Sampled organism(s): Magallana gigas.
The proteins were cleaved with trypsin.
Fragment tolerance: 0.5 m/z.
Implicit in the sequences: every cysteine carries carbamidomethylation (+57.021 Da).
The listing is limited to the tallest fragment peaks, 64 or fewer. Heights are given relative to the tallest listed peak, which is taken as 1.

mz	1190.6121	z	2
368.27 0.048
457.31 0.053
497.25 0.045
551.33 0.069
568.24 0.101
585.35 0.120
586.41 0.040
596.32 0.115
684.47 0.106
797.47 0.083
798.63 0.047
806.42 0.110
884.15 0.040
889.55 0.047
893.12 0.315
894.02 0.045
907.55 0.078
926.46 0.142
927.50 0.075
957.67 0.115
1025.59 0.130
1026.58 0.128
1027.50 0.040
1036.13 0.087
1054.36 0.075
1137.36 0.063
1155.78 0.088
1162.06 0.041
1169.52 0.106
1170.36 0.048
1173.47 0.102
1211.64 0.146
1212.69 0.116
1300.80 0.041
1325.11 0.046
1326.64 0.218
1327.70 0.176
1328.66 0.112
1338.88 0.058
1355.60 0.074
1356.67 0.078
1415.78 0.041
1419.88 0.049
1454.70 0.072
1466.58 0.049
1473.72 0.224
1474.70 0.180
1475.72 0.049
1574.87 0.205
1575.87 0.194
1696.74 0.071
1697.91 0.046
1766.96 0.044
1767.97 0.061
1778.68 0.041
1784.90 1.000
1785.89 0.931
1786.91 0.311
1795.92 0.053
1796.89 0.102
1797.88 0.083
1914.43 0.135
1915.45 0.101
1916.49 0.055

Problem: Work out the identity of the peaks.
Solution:
457.31 → y3 +FYK
585.35 → y4 +Q
684.47 → y5 +V
797.47 → y6 +L
926.46 → y7 +E
1025.59 → y8 +V
1211.64 → y10 +SV
1326.64 → y11 +D
1473.72 → y12 +F
1574.87 → y13 +T
1784.90 → y15 +PL
893.12 → y15 2+
957.67 → y16 2+ +E
368.27 → b3 +YGF
596.32 → b5 +VE
806.42 → b7 +PL
907.55 → b8 +T
1169.52 → b10 +FD
1355.60 → b12 +SV
1454.70 → b13 +V
1696.74 → b15 +EL
1795.92 → b16 +V
1766.96 → y15-H2O
884.15 → y15-H2O 2+
889.55 → b8-H2O
568.24 → a5 or y4-NH3
586.41 → y4 iso1
798.63 → y6 iso1
927.50 → y7 iso1
1170.36 → b10 iso1
1212.69 → y10 iso1
1327.70 → y11 iso1
1356.67 → b12 iso1
1474.70 → y12 iso1
1575.87 → y13 iso1
1697.91 → b15 iso1
1785.89 → y15 iso1

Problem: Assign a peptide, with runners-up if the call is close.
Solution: YGFVEPLTFDSVVELVQFYK, secure, 99%

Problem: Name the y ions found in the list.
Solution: y3, y4, y5, y6, y7, y8, y10, y11, y12, y13, y15 and y16.

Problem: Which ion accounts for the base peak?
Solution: The ion at m/z 1784.90 is y15, corresponding to the last 15 residues (PLTFDSVVELVQFYK), charge 1+.

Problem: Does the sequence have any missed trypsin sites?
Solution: There are none.

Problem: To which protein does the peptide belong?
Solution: Phosphatidylinositol 3-kinase regulatory subunit alpha (CGI_10026383, K1QRS6), residues 564 to 583; it is shared, with other genes numbering 1.